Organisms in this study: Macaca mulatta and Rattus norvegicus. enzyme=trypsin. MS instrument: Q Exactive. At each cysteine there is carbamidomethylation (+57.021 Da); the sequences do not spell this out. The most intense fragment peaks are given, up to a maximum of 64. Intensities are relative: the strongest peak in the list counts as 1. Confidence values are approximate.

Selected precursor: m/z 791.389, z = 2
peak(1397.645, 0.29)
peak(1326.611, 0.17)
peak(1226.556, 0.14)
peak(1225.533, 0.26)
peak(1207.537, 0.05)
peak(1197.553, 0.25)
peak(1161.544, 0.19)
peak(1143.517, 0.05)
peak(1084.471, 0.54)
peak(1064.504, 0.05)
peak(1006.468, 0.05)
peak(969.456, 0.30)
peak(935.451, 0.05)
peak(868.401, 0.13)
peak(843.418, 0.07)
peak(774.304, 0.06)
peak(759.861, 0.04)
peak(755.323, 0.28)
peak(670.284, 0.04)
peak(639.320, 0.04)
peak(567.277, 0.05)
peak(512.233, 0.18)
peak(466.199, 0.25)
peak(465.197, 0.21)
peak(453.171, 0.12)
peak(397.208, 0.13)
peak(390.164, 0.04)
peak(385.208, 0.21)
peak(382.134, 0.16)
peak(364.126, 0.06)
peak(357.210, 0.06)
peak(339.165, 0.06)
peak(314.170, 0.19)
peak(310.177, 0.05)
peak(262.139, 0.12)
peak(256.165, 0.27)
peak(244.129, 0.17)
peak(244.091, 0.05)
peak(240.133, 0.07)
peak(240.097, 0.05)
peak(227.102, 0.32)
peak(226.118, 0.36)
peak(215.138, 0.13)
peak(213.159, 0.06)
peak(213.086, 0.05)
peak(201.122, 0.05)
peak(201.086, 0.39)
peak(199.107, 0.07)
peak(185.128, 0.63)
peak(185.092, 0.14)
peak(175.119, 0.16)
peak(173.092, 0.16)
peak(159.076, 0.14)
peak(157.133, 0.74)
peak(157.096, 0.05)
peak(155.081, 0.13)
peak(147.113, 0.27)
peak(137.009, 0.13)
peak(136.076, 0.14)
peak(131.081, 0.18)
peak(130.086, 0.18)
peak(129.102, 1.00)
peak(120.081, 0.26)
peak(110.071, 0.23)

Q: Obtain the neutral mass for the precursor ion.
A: 1580.763 Da. Working: subtract the proton mass 1.00728 from the m/z, then multiply by 2.

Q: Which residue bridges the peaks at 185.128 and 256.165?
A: The step is 71.037; alanine (A) has residue mass 71.037 and matches it.

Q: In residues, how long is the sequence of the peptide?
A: The peptide is 14 residues long.

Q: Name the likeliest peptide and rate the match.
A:
- AIAELDTLNEDSYK - 0.99

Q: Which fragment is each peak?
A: 129.102 is y1-H2O | 130.086 is y1-NH3 | 136.076 is imm(Y) | 147.113 is y1 | 157.133 is a2 | 173.092 is int AE-CO | 185.128 is b2 | 201.086 is int AE | 215.138 is int TL | 244.091 is int NE | 256.165 is b3 | 310.177 is y2 | 314.170 is int IAE | 357.210 is a4 | 385.208 is b4 | 397.208 is y3 | 512.233 is y4 | 755.323 is y6 | 868.401 is y7 | 969.456 is y8 | 1084.471 is y9 | 1197.553 is y10 | 1326.611 is y11 | 1397.645 is y12

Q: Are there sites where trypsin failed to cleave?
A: No, none.

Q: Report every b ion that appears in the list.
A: b2, b3 and b4.